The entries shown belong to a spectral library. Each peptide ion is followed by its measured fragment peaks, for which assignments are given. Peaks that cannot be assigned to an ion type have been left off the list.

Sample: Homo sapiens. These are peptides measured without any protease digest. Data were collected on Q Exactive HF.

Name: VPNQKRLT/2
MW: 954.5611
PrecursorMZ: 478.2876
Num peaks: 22
70.066 85 P immonium
72.082 48 V immonium
74.061 15 T immonium
169.134 34 a2
197.129 21 b2
212.103 27 int. PN
340.162 11 int. PNQ
389.251 17 y3
419.748 13 y7-H2O(2+)
469.283 14 prec-H2O(2+)
517.347 36 y4
628.378 13 y5-NH3
645.405 58 y5
723.425 10 b6
737.441 37 int. PNQKRL
742.421 36 y6-NH3
759.448 189 y6
808.515 13 a7
836.510 10 b7
839.474 120 y7-NH3
856.505 999 y7
955.568 338 prec
Probability correct: 0.99

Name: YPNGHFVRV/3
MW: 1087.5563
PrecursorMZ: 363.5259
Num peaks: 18
87.056 43 N immonium
110.072 189 H immonium
120.081 168 F immonium
136.076 999 Y immonium
195.088 34 int. GH
212.103 76 int. PN
219.149 75 int. FV-CO
247.145 21 int. FV
269.125 29 int. PNG
274.188 56 y2
357.707 33 y6(2+)
373.255 71 y3
463.254 38 y8(2+)
520.325 254 y4
657.386 174 y5
714.404 142 y6
811.418 34 y7-NH3
828.446 300 y7
Probability correct: 0.99

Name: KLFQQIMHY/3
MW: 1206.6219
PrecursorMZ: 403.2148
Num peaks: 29
84.045 999 Q-NH3 immonium
84.082 441 K-NH3 immonium
86.097 801 L/I immonium
101.072 236 Q immonium
101.108 33 a1
104.054 80 M immonium
110.072 453 H immonium
120.081 929 F immonium
136.076 512 Y immonium
182.081 164 y1
224.175 28 b2-H2O
241.112 29 int. MH-CO
242.186 152 b2
259.161 95 b4(2+)
269.107 739 int. MH
276.135 107 int. FQ
301.130 100 y2-H2O
319.141 763 y2
371.245 134 b3-H2O
372.227 32 b3-NH3
382.192 132 int. IMH
389.256 219 b3
432.172 28 y3-H2O
450.181 638 y3
500.289 45 b4-NH3
517.314 104 b4
563.264 151 y4
628.344 190 b5-NH3
674.300 195 y5-NH3
Probability correct: 0.99